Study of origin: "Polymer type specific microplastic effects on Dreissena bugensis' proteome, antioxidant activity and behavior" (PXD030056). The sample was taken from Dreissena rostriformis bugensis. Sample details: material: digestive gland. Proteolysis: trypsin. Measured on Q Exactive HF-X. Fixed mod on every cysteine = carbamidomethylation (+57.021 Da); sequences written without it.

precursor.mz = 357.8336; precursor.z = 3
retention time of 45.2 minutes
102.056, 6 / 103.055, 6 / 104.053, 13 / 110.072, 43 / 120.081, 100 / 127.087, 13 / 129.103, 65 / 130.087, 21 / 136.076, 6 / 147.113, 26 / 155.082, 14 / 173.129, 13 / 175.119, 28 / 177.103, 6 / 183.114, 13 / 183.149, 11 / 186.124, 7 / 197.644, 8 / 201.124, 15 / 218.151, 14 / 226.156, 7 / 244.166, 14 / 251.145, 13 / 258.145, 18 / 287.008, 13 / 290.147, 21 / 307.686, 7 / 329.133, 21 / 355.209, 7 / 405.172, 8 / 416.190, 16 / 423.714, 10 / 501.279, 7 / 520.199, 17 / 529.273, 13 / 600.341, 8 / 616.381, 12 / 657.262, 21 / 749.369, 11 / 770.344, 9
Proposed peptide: FGPLHDDDR (prob. 0.99)
Mods: none | Chemical formula: C46H66N14O16 | Intensity explained: 44% | Cleavages seen: 6 of 8
Fragment assignments: 175.119 (y1); 290.147 (y2); 405.172 (y3); 520.199 (y4); 657.262 (y5); 329.133 (y5++); 770.344 (y6); 177.103 (a2); 127.087 (int(GP-CO)); 155.082 (int(GP)); 110.072 (imm H); 120.081 (imm F)